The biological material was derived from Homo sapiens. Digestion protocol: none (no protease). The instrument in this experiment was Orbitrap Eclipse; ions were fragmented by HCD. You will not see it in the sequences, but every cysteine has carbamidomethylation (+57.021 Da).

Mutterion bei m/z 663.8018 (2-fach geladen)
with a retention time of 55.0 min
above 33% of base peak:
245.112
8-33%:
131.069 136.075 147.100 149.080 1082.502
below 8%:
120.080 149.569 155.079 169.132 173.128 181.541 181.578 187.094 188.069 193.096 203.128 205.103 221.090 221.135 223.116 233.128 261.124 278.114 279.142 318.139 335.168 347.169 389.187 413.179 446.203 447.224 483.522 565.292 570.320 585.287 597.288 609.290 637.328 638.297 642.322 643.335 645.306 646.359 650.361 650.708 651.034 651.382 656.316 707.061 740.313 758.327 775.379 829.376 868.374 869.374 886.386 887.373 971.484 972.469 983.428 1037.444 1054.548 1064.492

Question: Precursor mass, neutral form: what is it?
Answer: The neutral mass is 1325.589 Da, from (m/z − 1.00728) × 2.

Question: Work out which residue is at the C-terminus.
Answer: Residue: glutamate (E).

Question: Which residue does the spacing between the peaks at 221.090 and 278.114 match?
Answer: The spacing of 57.024 matches glycine (G), whose residue mass is 57.021.

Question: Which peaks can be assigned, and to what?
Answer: 245.11 (y(2)) | 1082.50 (b(10)) | 136.08 (imm Y) | 886.39 (b(8)) | 193.10 (a(2)) | 1064.49 (b(10)-18) | 278.11 (b(3)) | 869.37 (b(8)-18 isotope) | 868.37 (b(8)-18) | 446.20 (int GPYQ) | 221.09 (b(2)) | 233.13 (int PY-28) | 740.31 (b(7)-18) | 758.33 (b(7)) | 983.43 (b(9)) | 261.12 (int PY)

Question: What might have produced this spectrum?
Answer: GYGYGPYQPVPE - confident, 99%